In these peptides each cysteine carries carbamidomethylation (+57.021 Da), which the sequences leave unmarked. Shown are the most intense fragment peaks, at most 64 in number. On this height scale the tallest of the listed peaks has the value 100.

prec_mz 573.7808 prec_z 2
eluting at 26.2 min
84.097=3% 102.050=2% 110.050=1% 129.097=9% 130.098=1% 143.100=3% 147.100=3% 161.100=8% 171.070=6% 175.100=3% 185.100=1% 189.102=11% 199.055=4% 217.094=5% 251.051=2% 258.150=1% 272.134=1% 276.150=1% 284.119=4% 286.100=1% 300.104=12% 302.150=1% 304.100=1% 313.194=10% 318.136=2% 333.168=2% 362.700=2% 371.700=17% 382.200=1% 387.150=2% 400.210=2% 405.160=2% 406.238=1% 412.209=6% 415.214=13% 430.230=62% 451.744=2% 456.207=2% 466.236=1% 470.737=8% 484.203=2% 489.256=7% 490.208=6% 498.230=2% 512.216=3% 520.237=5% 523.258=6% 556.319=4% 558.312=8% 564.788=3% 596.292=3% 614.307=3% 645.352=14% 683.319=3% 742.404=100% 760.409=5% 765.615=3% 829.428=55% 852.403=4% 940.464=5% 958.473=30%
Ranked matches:
  TSESPSKPGEK 99%
PTMs: none | Molecular formula: C47H79N13O20 | Theoretical neutral mass: 1145.5564 Da | Intensity explained: 69% | Bond coverage: 8 of 10 | From protein: Isoform 5 of Calpastatin (CAST, P20810-5) | Position in protein: 31-41 | Organism: Homo sapiens | Observed mass: 1145.547 Da | Order not fixed by the main ion series: P8-G9, E10-K11
Assigned peaks:
84.097=3%[none] 102.050=2%[none] 110.050=1%[none] 129.097=9%[none] 130.098=1%[none] 143.100=3%[none] 147.100=3%[none] 161.100=8%[none] 171.070=6%[none] 175.100=3%[none] 185.100=1%[none] 189.102=11%[none] 199.055=4%[none] 217.094=5%[none] 251.051=2%[none] 258.150=1%[y2-H2O] 272.134=1%[none] 276.150=1%[y2] 284.119=4%[none] 286.100=1%[none] 300.104=12%[none] 302.150=1%[none] 304.100=1%[none] 313.194=10%[none] 318.136=2%[b3] 333.168=2%[none] 362.700=2%[y7-H2O²⁺] 371.700=17%[y7²⁺] 382.200=1%[none] 387.150=2%[b4-H2O] 400.210=2%[none] 405.160=2%[b4] 406.238=1%[none] 412.209=6%[y4-H2O] 415.214=13%[y8²⁺] 430.230=62%[y4] 451.744=2%[none] 456.207=2%[none] 466.236=1%[none] 470.737=8%[y9-H2O²⁺] 484.203=2%[b5-H2O] 489.256=7%[none] 490.208=6%[none] 498.230=2%[none] 512.216=3%[none] 520.237=5%[none] 523.258=6%[y10²⁺] 556.319=4%[none] 558.312=8%[y5] 564.788=3%[prec-H2O²⁺] 596.292=3%[none] 614.307=3%[none] 645.352=14%[y6] 683.319=3%[none] 742.404=100%[y7] 760.409=5%[none] 765.615=3%[none] 829.428=55%[y8] 852.403=4%[none] 940.464=5%[y9-H2O] 958.473=30%[y9]

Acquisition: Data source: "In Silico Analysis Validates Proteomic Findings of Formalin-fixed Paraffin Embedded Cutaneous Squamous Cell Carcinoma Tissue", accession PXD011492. The sample material stems from Homo sapiens. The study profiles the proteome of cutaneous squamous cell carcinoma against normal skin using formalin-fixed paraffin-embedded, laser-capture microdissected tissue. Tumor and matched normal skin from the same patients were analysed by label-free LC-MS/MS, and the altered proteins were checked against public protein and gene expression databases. Sample conditions: material: skin tissue, formalin-fixed paraffin-embedded, laser-capture microdissected; clinical group: cutaneous squamous cell carcinoma tumor. For digestion, trypsin was used. The mass spectrometer was LTQ Orbitrap.